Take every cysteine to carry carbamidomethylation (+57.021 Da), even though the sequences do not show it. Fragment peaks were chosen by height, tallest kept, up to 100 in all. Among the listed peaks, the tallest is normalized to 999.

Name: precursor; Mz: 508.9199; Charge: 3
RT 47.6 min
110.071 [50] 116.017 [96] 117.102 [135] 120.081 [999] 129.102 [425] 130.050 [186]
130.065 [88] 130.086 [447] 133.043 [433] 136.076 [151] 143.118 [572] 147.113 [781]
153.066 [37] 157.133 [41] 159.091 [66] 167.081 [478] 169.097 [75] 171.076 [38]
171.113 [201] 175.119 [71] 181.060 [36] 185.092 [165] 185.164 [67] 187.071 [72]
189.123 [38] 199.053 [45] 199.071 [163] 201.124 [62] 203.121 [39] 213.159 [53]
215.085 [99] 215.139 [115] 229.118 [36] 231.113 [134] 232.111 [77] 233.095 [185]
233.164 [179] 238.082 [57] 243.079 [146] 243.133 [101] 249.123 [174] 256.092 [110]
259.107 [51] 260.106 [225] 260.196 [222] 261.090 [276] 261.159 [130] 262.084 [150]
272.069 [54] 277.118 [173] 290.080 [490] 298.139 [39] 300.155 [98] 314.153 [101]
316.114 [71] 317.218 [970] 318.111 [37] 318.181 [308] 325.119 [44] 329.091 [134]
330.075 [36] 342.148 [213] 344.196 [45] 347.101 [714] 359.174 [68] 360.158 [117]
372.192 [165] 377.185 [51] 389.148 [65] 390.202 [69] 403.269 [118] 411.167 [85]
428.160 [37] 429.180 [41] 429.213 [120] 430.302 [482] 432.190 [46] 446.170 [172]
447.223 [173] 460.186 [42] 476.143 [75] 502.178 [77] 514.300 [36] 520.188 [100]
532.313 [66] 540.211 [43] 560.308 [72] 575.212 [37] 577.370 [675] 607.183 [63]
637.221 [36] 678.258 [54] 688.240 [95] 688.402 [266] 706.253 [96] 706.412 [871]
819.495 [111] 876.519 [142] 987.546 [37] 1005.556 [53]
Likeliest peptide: EMVCEGLEFLGIK (0.99)
Elemental formula: C67H109N15O21S2
Calculated mass: 1523.7364 Da
Explained intensity: 77%
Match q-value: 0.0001
Protein's organism: Coprothermobacter proteolyticus
Measured neutral mass: 1523.738 Da
Order not fixed by the main ion series: E1-M2
Labelled peaks:
  147.11 y1
  260.20 y2
  317.22 y3
  430.30 y4
  577.37 y5
  706.41 y6
  819.50 y7
  876.52 y8
  1005.56 y9
  261.09 b2
  360.16 b3
  520.19 b4
  706.25 b6
  129.10 y1-H2O
  130.09 y1-NH3
  688.40 y6-H2O
  987.55 y9-H2O
  243.08 b2-H2O
  342.15 b3-H2O
  502.18 b4-H2O
  688.24 b6-H2O
  233.10 a2
  678.26 a6
  143.12 int. GL-CO
  171.11 int. GL
  187.07 int. EG
  215.14 int. LE-CO
  232.11 int. VC-CO
  233.16 int. FL-CO
  243.13 int. LE
  249.12 int. EF-CO
  259.11 int. EF-H2O
  260.11 int. VC
  261.16 int. FL
  262.08 int. CE-CO
  272.07 int. CE-H2O
  277.12 int. EF
  290.08 int. CE
  300.16 int. EGL
  318.18 int. FLG
  329.09 int. CEG-H2O
  347.10 int. CEG
  372.19 int. LEF-H2O
  389.15 int. VCE
  390.20 int. LEF
  446.17 int. VCEG
  447.22 int. GLEF
  460.19 int. CEGL
  120.08 imm(F)
  133.04 imm(C(cam))

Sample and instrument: Sample details: organism: SEM1b microbial consortium (Ruminiclostridium thermocellum, Coprothermobacter proteolyticus, Methanothermobacter thermautotrophicus and others); material: cells from culture; medium: spruce cellulose medium; time: 13 h. Peptides were generated by digestion with trypsin. Precursors were fragmented using HCD; instrument: Q Exactive.